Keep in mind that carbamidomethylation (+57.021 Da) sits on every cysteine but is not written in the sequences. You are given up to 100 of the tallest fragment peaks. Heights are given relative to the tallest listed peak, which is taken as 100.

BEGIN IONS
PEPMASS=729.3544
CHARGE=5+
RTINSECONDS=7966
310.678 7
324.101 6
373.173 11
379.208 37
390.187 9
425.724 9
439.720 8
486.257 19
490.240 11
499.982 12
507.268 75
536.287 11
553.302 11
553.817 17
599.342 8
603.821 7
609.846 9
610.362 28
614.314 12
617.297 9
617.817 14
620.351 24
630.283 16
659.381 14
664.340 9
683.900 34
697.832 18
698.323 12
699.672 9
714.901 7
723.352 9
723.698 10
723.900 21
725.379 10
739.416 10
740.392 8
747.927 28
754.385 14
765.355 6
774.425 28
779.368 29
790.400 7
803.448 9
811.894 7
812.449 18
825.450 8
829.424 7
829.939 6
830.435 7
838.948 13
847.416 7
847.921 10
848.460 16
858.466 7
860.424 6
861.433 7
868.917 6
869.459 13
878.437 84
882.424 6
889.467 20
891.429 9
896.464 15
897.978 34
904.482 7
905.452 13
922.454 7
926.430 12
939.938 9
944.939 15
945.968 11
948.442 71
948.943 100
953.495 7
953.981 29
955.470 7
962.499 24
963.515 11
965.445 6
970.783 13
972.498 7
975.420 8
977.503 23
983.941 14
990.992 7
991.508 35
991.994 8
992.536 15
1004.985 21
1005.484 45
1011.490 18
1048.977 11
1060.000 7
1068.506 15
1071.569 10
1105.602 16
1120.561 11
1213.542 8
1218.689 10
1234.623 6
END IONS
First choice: KEDIQKETVYCLNDDDETEVLKEDIIQGFR, probability 99%
Monoisotopic mass: 3641.7407 Da
Precursor error: -1.4 ppm
Cleavages seen: 23 of 29
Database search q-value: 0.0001
Protein match: X-ray repair cross-complementing protein 5 (XRCC5, P13010)
Position in protein: 286-315
Residues whose order the peaks leave open: K1-D3, K6-T8, G28-R30
Peak labels: y4 (507.268) | y3 (379.208) | y16²⁺ (953.981) | y13²⁺ (774.425) | y5 (620.351) | y8 (977.503) | y12²⁺ (723.900) | b4 (486.257) | y17²⁺ (1011.490) | b11²⁺ (697.832) | y7 (848.460) | y9 (1105.602) | y18²⁺ (1068.506) | y15²⁺ (896.464) | b12²⁺ (754.385) | b10²⁺ (617.817) | y11²⁺ (659.381) | b16²⁺ (983.941) | y14²⁺ (838.948) | b24³⁺ (970.783) | b15²⁺ (926.430) | b5 (614.314) | b3 (373.173) | b9²⁺ (536.287) | y9²⁺ (553.302) | y4-NH3 (490.240) | b9 (1071.569) | y10 (1218.689) | b6-NH3 (725.379) | y10²⁺ (609.846) | b16-NH3²⁺ (975.420) | y14-NH3²⁺ (830.435) | b8 (972.498) | y12-H2O²⁺ (714.901) | y18-NH3²⁺ (1060.000) | y5²⁺ (310.678) | b8-NH3 (955.470) | b10 (1234.623) | y14-H2O²⁺ (829.939) | b14²⁺ (868.917)

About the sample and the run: Species in the dataset: Homo sapiens and Mus musculus. For digestion, trypsin was used. Instrument | Q Exactive.